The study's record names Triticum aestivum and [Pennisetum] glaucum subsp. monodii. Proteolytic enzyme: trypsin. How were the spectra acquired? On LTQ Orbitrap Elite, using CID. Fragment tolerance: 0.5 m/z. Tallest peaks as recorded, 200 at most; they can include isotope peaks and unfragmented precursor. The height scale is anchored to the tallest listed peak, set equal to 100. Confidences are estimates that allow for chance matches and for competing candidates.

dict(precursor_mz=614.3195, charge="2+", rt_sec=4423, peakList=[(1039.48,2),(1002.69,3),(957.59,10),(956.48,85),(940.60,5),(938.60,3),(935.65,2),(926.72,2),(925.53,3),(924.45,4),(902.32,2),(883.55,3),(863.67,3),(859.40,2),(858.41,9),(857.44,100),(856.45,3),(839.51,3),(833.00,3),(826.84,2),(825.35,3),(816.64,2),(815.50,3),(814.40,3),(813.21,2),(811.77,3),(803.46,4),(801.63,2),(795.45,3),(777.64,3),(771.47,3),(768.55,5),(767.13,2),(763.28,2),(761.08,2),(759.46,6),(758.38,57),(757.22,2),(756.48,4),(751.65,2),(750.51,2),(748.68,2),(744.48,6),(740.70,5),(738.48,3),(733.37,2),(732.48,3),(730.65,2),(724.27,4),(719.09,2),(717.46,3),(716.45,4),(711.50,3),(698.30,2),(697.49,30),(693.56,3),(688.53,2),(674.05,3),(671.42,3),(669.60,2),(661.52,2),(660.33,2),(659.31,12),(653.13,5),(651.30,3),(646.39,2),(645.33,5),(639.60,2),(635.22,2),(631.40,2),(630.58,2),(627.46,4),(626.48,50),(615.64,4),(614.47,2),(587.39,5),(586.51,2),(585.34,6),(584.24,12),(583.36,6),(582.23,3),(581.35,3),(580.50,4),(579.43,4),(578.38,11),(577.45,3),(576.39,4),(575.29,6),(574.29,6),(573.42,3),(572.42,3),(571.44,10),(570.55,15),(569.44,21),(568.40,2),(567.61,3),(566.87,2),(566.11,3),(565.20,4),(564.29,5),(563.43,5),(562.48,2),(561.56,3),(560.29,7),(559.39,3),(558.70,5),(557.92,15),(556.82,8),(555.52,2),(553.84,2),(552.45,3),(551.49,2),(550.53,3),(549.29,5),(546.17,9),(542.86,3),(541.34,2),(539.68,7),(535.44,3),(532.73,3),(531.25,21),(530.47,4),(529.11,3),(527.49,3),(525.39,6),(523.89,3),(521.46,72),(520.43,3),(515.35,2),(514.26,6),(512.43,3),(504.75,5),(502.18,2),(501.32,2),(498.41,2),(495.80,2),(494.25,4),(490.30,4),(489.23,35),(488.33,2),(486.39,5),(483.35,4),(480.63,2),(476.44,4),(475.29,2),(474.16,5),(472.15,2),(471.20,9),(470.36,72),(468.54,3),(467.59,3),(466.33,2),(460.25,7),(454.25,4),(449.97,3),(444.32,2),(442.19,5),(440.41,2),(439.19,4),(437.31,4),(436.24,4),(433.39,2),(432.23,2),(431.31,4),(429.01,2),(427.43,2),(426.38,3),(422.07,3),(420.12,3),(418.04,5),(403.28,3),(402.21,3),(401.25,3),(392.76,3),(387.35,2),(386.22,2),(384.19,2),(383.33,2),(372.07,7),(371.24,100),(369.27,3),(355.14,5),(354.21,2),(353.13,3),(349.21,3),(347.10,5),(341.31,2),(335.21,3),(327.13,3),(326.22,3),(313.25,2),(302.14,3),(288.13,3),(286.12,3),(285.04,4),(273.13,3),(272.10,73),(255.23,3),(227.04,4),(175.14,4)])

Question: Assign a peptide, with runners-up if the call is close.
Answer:
* (ac)-ASSGDAAGVVVPR - 99%

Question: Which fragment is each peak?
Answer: 175.14 y1+, 272.10 y2+, 288.13 b3+, 327.13 b4-H2O+, 371.24 y3+, 372.07 y3+ M+1, 460.25 b5+, 470.36 y4+, 471.20 y4+ M+1, 531.25 b6+, 557.92 y12++, 569.44 y5+, 584.24 b7-H2O+, 585.34 b7-H2O+ M+1, 626.48 y6+, 627.46 y6+ M+1, 659.31 b8+, 660.33 b8+ M+1, 697.49 y7+, 698.30 y7+ M+1, 758.38 b9+, 759.46 b9+ M+1, 768.55 y8+, 857.44 b10+, 858.41 b10+ M+1, 883.55 y9+, 940.60 y10+, 956.48 b11+, 957.59 b11+ M+1